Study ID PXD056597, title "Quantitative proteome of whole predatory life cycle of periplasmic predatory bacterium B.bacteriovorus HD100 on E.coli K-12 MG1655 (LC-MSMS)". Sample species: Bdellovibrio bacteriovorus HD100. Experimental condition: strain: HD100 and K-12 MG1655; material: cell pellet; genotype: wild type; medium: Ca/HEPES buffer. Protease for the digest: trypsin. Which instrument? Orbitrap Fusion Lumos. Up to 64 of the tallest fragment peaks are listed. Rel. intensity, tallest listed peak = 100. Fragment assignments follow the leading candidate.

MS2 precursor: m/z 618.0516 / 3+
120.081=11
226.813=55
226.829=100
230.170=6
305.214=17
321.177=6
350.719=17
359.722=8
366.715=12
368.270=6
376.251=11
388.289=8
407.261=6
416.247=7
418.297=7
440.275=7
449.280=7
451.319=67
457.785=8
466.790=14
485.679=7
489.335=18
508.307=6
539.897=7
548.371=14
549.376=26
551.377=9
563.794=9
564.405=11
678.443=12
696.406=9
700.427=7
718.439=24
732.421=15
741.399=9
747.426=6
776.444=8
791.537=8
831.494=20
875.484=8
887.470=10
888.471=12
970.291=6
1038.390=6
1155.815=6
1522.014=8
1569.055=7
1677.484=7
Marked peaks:
ion	m/z
y1 +K(tmtpro)	451.319
y2 +L	564.405
y3 +N	678.443
y4 +L	791.537
b1 +(tmtpro)-A	376.251
b2 +L	489.335
b4 +QT	718.439
b4-H2O	700.427
cleaved tag	305.214
What it could be: {"(tmtpro)-ALQTLTELNLK(tmtpro)": "99%"}
Explained intensity: 26%; Bond coverage: 7 of 10; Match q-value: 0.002; Protein match: mannose-1-phosphate guanylyltransferase (manC, Q6MJ44); Stretches of unproven order: Q3-T4, L5-E7